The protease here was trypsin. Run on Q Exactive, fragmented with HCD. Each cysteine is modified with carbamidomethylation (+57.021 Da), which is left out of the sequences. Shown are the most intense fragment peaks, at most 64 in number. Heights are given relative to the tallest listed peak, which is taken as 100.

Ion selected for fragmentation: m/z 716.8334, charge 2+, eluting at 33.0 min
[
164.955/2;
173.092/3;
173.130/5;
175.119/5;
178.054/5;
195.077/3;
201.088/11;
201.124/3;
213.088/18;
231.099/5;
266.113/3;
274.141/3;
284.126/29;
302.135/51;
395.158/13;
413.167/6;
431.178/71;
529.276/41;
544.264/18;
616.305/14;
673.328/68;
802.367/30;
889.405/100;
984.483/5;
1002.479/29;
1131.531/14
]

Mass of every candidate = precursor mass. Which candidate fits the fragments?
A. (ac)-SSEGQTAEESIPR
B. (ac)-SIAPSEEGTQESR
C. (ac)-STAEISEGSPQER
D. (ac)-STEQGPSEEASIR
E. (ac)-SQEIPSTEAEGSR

C, (ac)-STAEISEGSPQER.

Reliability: 99%
Labelled peaks:
  173.092 internal-TA
  173.130 internal-IS-CO
  175.119 y1
  201.088 internal-AE
  201.124 internal-IS
  213.088 b2-H2O
  231.099 b2
  274.141 a3
  284.126 b3-H2O
  302.135 b3
  413.167 b4-H2O
  431.178 b4
  529.276 y4
  544.264 b5
  616.305 y5
  673.328 y6
  802.367 y7
  889.405 y8
  984.483 y9-H2O
  1002.479 y9
  1131.531 y10